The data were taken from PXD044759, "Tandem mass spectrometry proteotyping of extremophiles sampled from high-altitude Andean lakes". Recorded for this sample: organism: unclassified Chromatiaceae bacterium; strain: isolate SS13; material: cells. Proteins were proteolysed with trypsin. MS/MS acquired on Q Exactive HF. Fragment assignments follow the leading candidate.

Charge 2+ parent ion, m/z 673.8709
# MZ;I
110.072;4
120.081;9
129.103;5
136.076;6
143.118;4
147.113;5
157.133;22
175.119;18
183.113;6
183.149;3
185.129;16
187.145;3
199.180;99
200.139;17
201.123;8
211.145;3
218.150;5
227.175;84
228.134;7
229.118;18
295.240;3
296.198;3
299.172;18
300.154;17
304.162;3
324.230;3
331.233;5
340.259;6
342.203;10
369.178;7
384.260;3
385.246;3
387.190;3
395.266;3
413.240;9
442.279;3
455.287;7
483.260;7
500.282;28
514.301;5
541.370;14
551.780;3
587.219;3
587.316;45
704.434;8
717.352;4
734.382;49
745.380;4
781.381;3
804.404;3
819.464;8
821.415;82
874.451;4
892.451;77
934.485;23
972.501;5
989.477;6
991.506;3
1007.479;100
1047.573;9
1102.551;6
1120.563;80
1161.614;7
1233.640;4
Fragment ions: {"imm(F)": 120.081, "y1+": 175.119, "a2+": 199.180, "int LD-CO": 201.123, "b2+": 227.175, "int LD": 229.118, "int LDA": 300.154, "y2+": 304.162, "b3+": 340.259, "int LLD": 342.203, "int LDAS": 387.190, "int LLDA": 413.240, "b4+": 455.287, "y4-NH3+": 483.260, "y4+": 500.282, "y10-H2O++": 551.780, "y5+": 587.316, "y6-NH3+": 717.352, "y6+": 734.382, "y7+": 821.415, "y8+": 892.451, "y9-H2O+": 989.477, "y9+": 1007.479, "y10-H2O+": 1102.551, "y10+": 1120.563, "y11+": 1233.640}
Shortlist:
#1 LLLDASFSPVER, 99%
Modifications: none | Molecular formula: C61H99N15O19 | Calculated monoisotopic mass: 1345.7242 Da | Precursor error: +2.3 ppm | Intensity explained: 75% | Cleavages seen: 10 of 11 | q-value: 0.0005 | Residues whose order the peaks leave open: P9-V10